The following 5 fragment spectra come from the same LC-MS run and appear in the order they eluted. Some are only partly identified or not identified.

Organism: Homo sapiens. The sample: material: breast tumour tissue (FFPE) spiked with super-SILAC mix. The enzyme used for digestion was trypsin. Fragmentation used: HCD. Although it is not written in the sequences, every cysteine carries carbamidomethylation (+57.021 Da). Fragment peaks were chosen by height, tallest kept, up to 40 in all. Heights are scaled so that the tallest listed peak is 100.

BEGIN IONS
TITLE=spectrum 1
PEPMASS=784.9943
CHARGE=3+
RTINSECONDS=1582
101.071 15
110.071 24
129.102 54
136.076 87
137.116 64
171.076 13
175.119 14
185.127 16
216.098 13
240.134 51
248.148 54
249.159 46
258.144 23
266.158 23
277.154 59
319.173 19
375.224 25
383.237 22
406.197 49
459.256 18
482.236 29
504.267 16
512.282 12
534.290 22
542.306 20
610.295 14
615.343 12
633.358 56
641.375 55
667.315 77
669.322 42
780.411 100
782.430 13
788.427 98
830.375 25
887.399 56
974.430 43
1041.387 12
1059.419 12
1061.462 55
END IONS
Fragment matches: y1 +R (175.119); y3 +GS (319.173); y4 +Y (482.236); y5 +Q (610.295); y6 +G (667.315); y7 +Y (830.375); y8 +G (887.399); y9 +S (974.430); y10 +S (1061.462); b2 +QS (216.098); b11-H2O (1059.419); a1 (101.071); immonium H (110.071); immonium Y (136.076)
Interpretation: QSSYGQ(deam)HGSGSSQSSGYGQYGSR
Conf.: 0.35
Other possibilities: QSSYGQHGSGSSQ(deam)SSGYGQYGSR (prob. 0.30); QSSYGQHGSGSSQSSGYGQYGSR at M+1 (prob. 0.15); Q(deam)SSYGQHGSGSSQSSGYGQYGSR (prob. 0.10)
From protein: Filaggrin-2 (FLG2, Q5D862)

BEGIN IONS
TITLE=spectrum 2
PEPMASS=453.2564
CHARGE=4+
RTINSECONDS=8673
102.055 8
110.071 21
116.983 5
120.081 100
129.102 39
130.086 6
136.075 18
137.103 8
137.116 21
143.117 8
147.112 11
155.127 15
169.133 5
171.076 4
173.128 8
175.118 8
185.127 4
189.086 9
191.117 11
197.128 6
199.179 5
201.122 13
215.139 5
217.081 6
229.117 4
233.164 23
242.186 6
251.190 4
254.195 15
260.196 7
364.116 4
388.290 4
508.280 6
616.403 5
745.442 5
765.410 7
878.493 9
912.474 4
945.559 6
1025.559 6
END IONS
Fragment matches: y1 +K (147.112); y2 +L (260.196); y3 +K (388.290); y4^2 +L (251.190); y5 +D (616.403); y6 +E (745.442); y8 +SL (945.559); y1-H2O (129.102); y1-NH3 (130.086); y2-H2O (242.186); a2 (233.164); internal SEM(ox) (364.116); immonium E (102.055); immonium F (120.081)
Interpretation: FLSEM(ox)LKSLEDLKLK
Conf.: 0.99
Other possibilities: n/a
Modifications: oxidation on M5
Theoretical neutral mass: 1808.9958 Da
Backbone bonds with an ion: 7 of 14
From protein: Desmoplakin (DSP, P15924)

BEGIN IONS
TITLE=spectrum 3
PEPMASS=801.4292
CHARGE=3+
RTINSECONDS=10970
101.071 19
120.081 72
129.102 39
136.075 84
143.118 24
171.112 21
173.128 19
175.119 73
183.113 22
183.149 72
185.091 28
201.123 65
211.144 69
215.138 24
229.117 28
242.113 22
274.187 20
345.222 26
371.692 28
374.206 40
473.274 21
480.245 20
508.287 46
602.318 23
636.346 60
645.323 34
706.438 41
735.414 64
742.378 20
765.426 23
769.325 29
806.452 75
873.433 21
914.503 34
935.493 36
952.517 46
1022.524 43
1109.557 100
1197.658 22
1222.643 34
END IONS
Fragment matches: y1 +R (175.119); y2 +V (274.187); y3 +A (345.222); y4 +Y (508.287); y5 +Q (636.346); y6 +V (735.414); y7 +A (806.452); y8 +E (935.493); y9 +S (1022.524); y10 +S (1109.557); y11 +I (1222.643); y14^2 +PPI (765.426); b2 +EV (229.117); b5 +PLY (602.318); b8 +VN(deam)G (873.433); a2 (201.123); internal AV-CO (143.118); internal AV (171.112); internal PL-CO (183.149); internal PL (211.144); internal PLY (374.206); internal VPLY (473.274); internal PLYVN(deam)G (645.323); immonium Q (101.071); immonium Y (136.075)
Interpretation: EVPLYVN(deam)GPPIISSEAVQYAVR
Conf.: 0.95
Other possibilities: n/a
Modifications: deamidation on N7
Theoretical neutral mass: 2401.2529 Da
Backbone bonds with an ion: 14 of 21
From protein: Kin of IRRE-like protein 1 (KIRREL1, Q96J84)

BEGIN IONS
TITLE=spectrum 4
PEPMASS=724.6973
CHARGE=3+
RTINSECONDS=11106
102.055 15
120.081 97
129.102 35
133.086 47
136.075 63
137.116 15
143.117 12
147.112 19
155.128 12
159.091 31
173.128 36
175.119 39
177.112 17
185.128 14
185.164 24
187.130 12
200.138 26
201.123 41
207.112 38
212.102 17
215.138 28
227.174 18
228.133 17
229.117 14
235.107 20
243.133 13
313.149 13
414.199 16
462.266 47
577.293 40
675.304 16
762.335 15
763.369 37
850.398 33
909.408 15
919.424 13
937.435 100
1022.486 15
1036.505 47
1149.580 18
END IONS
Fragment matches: y1 +R (175.119); y4 +TSV (462.266); y5 +D (577.293); y6 +W (763.369); y7 +S (850.398); y8 +S (937.435); y9 +V (1036.505); y10 +L (1149.580); b2 +FS (235.107); b7 (762.335); b8 +F (909.408); b9 +L (1022.486); y8-H2O (919.424); a2 (207.112); internal PN (212.102); internal LL (227.174); internal PNT (313.149); internal PNTSQF (675.304); immonium F (120.081); immonium W (159.091)
Interpretation: FSPNTSQFLLVSSWDTSVR at M+1
Conf.: 0.90
Other possibilities: n/a
Modifications: none
Theoretical neutral mass: 2170.0695 Da
Backbone bonds with an ion: 11 of 18
From protein: Mitotic checkpoint protein BUB3 (BUB3, O43684)

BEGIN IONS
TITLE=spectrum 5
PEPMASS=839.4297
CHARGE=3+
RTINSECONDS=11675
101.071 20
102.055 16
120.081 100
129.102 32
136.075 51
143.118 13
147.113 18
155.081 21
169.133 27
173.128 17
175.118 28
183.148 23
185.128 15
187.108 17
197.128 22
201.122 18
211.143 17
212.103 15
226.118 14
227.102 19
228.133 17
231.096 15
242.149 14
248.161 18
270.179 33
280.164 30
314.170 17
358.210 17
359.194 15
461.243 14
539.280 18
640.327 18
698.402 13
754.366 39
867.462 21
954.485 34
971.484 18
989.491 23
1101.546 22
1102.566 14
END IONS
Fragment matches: y1 +K (147.113); y2 +T (248.161); y4 +YQ (539.280); y5 +T (640.327); y6 +N (754.366); y7 +L (867.462); y8 +S (954.485); y9 +F (1101.546); b9 (989.491); y1-H2O (129.102); y3-H2O (358.210); y3-NH3 (359.194); b9-H2O (971.484); internal PV-CO (169.133); internal VT-CO (173.128); internal PV (197.128); internal VT (201.122); internal VQ (228.133); internal TE (231.096); internal GLV (270.179); immonium Q (101.071); immonium E (102.055); immonium F (120.081); immonium Y (136.075)
Interpretation: (ac)-VGLVQFSDTPVTEFSLNTYQTK
Conf.: 0.90
Other possibilities: n/a
Modifications: acetylation on the N-terminus
Theoretical neutral mass: 2515.2482 Da
Backbone bonds with an ion: 9 of 21
From protein: Collagen alpha-3(VI) chain (COL6A3, P12111)